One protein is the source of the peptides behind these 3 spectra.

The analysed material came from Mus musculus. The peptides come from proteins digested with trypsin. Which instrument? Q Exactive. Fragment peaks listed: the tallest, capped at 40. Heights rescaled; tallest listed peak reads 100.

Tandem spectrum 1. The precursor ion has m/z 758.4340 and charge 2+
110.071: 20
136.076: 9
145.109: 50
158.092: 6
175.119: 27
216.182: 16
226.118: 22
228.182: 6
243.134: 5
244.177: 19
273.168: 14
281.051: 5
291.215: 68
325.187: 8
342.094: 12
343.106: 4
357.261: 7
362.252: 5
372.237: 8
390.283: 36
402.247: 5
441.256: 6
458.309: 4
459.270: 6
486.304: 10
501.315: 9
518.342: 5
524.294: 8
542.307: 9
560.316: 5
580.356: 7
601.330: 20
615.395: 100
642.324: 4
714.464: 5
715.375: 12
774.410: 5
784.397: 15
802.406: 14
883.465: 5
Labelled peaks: y1 at 291.22, y2 at 390.28, y3 at 518.34, y4 at 615.40, y5 at 714.46, b1 at 244.18, b2 at 357.26, b3 at 486.30, b4 at 601.33, b5 at 715.38, b6 at 802.41, y3-17 at 501.32, b6-18 at 784.40, b7-18 at 883.47, a1 at 216.18, a3 at 458.31, a6 at 774.41, internal PQ at 226.12, internal LE at 243.13, internal VPQ at 325.19, whole tag at 145.11
Proposed peptide: [+144.1021]-VLEDNSVPQVK[+144.1021]
Reliability: 99%

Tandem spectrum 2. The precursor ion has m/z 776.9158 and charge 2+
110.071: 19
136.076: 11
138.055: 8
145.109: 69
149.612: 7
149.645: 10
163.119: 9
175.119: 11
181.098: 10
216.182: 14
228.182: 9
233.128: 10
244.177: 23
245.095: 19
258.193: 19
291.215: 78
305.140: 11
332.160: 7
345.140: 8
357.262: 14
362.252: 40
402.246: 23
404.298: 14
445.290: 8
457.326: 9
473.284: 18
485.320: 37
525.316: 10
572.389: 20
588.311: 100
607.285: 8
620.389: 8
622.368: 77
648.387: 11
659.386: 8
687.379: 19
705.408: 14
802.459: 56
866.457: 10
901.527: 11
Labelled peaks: y1 at 291.22, y2 at 362.25, y3 at 525.32, y4 at 622.37, y6 at 866.46, b1 at 244.18, b3 at 402.25, b4 at 473.28, b5 at 588.31, b6 at 687.38, y5-64 at 705.41, y6-64 at 802.46, y7-64 at 901.53, a1 at 216.18, a4 at 445.29, a6 at 659.39, internal PM[+15.9949] at 245.10, internal PYA at 332.16, internal TGAD at 345.14, Imm-Y at 136.08, whole tag at 145.11
Proposed peptide: [+144.1021]-VTGADVPM[+15.9949]PYAK[+144.1021]
Reliability: 99%

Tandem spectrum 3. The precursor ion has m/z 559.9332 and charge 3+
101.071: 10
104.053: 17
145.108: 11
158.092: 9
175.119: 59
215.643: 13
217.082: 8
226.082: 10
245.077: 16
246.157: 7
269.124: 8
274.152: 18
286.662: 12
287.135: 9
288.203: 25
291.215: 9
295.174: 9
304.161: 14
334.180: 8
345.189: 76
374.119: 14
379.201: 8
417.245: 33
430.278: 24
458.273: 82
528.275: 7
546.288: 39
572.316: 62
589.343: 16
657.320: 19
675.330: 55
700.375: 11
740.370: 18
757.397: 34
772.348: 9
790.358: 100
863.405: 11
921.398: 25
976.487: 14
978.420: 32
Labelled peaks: y1 at 175.12, y2 at 304.16, y3 at 417.25, y4 at 546.29, y5 at 675.33, y6 at 790.36, y7 at 921.40, y8 at 978.42, b1 at 274.15, b2 at 345.19, b3 at 458.27, b4 at 572.32, b5 at 700.38, b6 at 757.40, y1-17 at 158.09, y2-17 at 287.14, y4-18 at 528.28, y5-18 at 657.32, y6-18 at 772.35, b6-17 at 740.37, a1 at 246.16, a3 at 430.28, internal DE-28 at 217.08, internal DE at 245.08, internal DEE at 374.12, Imm-Q at 101.07, Imm-M at 104.05, whole tag at 145.11
Proposed peptide: [+144.1021]-EAINQGMDEELER
Reliability: 99%

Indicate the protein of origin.
Pyruvate dehydrogenase E1 component subunit beta, mitochondrial (Pdhb, Q9D051).

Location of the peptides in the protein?
EAINQGMDEELER (37-49), VTGADVPMPYAK (325-336), VLEDNSVPQVK (337-347).

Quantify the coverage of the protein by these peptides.
Covered residues: 36/359 (10%).